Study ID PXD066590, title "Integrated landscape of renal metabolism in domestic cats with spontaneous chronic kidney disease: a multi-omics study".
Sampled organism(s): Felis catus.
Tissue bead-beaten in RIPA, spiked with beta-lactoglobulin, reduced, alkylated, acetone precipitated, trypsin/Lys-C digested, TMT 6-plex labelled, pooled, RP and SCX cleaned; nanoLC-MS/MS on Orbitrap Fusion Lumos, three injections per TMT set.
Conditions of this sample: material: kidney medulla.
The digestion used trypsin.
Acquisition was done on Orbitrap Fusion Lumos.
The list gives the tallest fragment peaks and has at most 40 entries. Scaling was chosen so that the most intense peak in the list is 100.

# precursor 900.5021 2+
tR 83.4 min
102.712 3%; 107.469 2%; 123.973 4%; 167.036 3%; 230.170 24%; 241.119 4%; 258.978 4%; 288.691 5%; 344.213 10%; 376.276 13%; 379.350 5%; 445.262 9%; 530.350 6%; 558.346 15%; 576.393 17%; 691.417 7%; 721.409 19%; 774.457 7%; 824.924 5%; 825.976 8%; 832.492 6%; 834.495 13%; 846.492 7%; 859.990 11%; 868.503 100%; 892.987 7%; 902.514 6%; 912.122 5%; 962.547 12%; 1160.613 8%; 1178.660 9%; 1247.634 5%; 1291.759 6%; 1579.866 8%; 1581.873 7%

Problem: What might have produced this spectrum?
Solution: (+229.16)-NTLYLQM(+15.99)DSLK(+229.16) - 99%

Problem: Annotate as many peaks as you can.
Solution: p-CH4SO^2 868.503 | cleaved tag 230.170 | b4 721.409 | y3 576.393 | b3 558.346 | b5 834.495 | y1 376.276 | b6 962.547 | b1 344.213 | b2 445.262 | y8-CH4SO 1178.660 | b8-CH4SO 1160.613 | y4 691.417 | y5-CH4SO 774.457 | y6-CH4SO 902.514 | a3 530.350